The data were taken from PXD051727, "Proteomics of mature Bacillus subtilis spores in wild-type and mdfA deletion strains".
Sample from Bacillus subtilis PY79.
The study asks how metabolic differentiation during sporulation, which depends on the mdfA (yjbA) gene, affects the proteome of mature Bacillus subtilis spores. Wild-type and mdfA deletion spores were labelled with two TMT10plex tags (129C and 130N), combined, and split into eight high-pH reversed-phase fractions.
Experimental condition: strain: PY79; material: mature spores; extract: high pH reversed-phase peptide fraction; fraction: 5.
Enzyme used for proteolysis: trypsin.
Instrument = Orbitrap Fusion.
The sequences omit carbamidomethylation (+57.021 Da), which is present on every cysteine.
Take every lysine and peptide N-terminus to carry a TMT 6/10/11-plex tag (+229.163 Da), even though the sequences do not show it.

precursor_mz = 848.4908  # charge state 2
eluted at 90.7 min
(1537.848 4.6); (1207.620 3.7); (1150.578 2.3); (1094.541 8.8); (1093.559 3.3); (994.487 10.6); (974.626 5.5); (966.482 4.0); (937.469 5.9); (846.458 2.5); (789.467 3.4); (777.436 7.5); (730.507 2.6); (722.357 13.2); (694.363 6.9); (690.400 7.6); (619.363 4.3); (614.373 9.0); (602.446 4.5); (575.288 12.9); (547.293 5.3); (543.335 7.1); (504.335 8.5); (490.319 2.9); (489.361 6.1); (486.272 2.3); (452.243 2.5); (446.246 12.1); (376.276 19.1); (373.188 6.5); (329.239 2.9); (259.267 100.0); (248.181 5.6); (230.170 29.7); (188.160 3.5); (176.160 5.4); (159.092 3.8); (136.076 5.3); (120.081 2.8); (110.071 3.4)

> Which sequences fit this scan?
TDEFPFQLIK (prob. 0.99)

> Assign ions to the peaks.
120.08 is imm. F, 230.17 is whole tag, 373.19 is int. PFQ, 376.28 is y(1), 446.25 is b(2), 486.27 is int. PFQL, 489.36 is y(2), 547.29 is a(3), 575.29 is b(3), 602.45 is y(3), 694.36 is a(4), 722.36 is b(4), 730.51 is y(4), 966.48 is b(6), 974.63 is y(6), 1094.54 is b(7), 1207.62 is b(8)
Likely co-fragmented peptide: VVDAYCGVGTIGM(+15.99)WVADGAK, 3+, precursor 848.44. Ions: 504.34 is y(3), 543.34 is b(3), 614.37 is b(4), 619.36 is y(4), 690.40 is y(5), 777.44 is b(5), 789.47 is y(6), 937.47 is b(6), 994.49 is b(7), 1093.56 is b(8), 1150.58 is b(9)